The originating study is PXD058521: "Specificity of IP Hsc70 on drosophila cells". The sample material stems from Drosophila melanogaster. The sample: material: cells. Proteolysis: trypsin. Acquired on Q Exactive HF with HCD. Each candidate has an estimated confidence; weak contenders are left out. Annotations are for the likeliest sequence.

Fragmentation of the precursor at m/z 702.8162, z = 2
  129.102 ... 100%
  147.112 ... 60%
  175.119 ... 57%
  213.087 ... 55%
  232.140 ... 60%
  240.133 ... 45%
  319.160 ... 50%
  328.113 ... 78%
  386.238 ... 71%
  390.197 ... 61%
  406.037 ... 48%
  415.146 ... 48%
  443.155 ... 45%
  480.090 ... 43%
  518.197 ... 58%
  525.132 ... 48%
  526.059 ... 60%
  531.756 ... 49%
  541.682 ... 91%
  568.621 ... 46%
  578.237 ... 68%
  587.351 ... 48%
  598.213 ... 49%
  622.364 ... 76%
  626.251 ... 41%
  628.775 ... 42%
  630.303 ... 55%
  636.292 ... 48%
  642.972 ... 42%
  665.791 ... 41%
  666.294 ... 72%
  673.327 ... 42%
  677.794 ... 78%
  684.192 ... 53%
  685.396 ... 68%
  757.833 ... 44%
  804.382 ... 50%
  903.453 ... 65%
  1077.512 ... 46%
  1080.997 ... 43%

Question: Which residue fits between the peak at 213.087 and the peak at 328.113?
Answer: The gap comes to 115.026. The residue that fits is aspartate (D), residue mass 115.027.

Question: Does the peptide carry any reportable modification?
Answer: Modifications to report: none.

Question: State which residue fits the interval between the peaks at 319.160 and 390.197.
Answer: Measured gap 71.037 versus residue mass 71.037: a match to alanine (A).

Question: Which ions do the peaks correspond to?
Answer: 147.112 y1+; 319.160 y3+; 390.197 y4+; 804.382 y8+; 903.453 y9+; 1077.512 y11+; 213.087 b2+; 328.113 b3+; 415.146 b4+; 129.102 y1-H2O+; 636.292 y13-H2O++

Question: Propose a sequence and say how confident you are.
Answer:
* DPDSSVNNSVAGDK	almost certain

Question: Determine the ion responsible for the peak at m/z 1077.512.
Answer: The ion at m/z 1077.512 is y11+, corresponding to the last 11 residues (SSVNNSVAGDK), charge 1+.

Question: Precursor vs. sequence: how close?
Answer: We calculate m/z 702.8155, so the error is +1.0 ppm.